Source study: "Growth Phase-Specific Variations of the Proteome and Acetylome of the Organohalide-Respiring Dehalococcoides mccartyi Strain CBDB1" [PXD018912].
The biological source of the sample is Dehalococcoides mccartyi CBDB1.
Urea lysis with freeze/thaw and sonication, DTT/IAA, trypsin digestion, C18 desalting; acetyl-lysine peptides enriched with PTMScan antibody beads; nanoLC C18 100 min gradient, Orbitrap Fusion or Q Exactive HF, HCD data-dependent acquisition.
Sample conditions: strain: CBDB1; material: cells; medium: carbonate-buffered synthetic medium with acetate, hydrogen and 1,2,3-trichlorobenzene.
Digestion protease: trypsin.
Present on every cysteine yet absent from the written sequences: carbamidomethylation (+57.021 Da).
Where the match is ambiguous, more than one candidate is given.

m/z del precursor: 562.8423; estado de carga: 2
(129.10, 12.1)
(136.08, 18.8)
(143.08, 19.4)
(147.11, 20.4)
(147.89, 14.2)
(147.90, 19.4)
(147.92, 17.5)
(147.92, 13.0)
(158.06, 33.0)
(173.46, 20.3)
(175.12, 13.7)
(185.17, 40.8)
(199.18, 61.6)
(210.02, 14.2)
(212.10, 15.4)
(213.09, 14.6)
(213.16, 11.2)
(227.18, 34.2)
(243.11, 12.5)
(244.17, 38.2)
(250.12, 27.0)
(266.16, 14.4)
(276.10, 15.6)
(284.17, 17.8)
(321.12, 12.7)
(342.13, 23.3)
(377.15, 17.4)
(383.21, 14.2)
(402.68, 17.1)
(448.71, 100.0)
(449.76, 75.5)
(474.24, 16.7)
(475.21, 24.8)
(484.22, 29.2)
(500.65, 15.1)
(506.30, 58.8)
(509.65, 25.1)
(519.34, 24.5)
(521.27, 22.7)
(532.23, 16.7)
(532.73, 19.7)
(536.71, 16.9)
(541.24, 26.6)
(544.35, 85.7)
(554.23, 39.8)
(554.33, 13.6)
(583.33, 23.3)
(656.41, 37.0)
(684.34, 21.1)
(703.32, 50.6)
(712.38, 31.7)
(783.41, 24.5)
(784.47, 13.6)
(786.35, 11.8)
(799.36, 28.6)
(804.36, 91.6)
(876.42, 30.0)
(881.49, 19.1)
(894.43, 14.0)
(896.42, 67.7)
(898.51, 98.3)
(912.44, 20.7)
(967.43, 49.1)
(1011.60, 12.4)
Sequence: ILNQGLNKPK
Match probability: 99%
Modified residues: none; Chemical formula: C50H89N15O14; Calculated mass: 1123.6713 Da; Bond coverage: 6 of 9; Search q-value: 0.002; Observed mass: 1123.670 Da
Peak annotations:
y(1) 147.11
y(2) 244.17
y(6) 656.41
y(7) 784.47
y(8) 898.51
y(8)++ 449.76
y(9) 1011.60
y(9)++ 506.30
b(2) 227.18
y(1)-H2O 129.10
y(8)-NH3 881.49
a(2) 199.18
precursor-NH3++ 554.33